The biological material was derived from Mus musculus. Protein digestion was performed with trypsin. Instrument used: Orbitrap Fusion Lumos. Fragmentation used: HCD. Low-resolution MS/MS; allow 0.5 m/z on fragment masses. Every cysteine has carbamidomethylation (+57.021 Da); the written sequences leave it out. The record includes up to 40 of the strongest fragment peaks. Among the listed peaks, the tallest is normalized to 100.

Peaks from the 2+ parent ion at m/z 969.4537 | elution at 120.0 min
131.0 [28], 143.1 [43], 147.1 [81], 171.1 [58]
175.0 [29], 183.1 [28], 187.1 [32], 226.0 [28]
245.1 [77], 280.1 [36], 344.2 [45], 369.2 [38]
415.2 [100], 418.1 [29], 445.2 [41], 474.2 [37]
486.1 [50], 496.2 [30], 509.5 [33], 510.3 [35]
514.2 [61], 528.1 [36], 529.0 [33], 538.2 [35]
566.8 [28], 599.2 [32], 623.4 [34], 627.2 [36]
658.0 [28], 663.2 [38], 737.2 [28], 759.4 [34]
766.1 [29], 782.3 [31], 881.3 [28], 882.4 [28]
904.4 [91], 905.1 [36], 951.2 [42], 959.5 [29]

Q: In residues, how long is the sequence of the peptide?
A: 17 residues in total.

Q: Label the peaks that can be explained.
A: 175.0 is y1, 538.2 is y4, 766.1 is y6, 881.3 is y7, 171.1 is b2, 415.2 is b4, 514.2 is b5, 627.2 is b6, 496.2 is b5-H2O, 143.1 is a2

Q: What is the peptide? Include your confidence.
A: AVEDVLETLSDIDEM[+15.9949]SR
Probability correct: 99%
Not ruled out: none